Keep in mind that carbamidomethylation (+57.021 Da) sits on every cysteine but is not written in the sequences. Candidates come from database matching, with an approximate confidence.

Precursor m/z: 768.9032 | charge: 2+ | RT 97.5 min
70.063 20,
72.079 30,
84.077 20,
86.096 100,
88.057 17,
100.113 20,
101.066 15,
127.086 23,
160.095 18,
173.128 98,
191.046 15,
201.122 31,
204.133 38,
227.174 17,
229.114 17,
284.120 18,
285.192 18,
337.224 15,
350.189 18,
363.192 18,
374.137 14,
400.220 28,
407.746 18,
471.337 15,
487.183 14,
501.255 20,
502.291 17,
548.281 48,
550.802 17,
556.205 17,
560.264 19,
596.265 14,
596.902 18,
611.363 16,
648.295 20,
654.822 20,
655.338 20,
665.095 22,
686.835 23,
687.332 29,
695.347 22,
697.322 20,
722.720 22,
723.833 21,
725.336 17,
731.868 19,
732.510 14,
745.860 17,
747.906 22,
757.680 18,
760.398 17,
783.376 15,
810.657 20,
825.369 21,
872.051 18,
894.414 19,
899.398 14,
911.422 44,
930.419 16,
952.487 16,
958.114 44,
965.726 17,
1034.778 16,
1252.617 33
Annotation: 70.063 imm P, 86.096 imm L/I, 285.192 b(2), 400.220 b(3), 548.281 y(4), 695.347 y(5), 760.398 p-NH3++, 911.422 y(7), 1252.617 y(10)
Rank 1: LK[+43.0058]DLLSEFPEFR (speculative, 35%) / another sequence or form (fair, 65%)

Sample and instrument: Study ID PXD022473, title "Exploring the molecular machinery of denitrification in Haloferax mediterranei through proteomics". Organism: Haloferax mediterranei ATCC 33500. Experimental condition: strain: R-4 (ATCC 33500); material: membrane fraction (detergent micelles); genotype: wild type; treatment: anaerobic with 50 mM nitrate (denitrifying); time: 6 days anaerobic incubation; medium: 20% salt water with 0.5% yeast extract; extract: Triton X-100 solubilised membrane proteins; method: reversed-phase peptide LC, positive ESI QTOF, Auto MS/MS. Protein cleavage by trypsin. Note that fragmentation was by CID.